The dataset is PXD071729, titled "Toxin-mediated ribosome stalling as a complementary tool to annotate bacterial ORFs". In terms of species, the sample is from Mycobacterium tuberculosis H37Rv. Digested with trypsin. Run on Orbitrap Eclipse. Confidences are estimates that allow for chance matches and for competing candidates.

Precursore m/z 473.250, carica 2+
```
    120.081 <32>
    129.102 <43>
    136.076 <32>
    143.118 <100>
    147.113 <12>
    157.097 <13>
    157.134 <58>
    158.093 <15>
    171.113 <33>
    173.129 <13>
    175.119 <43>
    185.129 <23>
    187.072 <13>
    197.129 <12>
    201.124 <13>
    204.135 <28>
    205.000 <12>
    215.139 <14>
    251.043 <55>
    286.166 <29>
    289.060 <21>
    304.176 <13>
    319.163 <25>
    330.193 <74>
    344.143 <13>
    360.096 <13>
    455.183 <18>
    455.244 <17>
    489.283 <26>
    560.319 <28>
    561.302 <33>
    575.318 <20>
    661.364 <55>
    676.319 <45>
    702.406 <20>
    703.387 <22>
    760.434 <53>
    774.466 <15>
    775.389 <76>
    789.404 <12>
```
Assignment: AVVDELDGK, probability 0.99
Modifications: none
Chemical formula: C40H68N10O16
Calculated monoisotopic mass: 944.4815 Da
Bonds covered: 5 of 8
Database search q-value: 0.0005
Taxon: Mycobacterium tuberculosis
Stretches of unproven order: A1-V2, D4-L6
Annotated peaks: 129.102 y1-H2O | 143.118 a2 | 147.113 y1 | 171.113 b2 | 204.135 y2 | 319.163 y3 | 676.319 y6 | 775.389 y7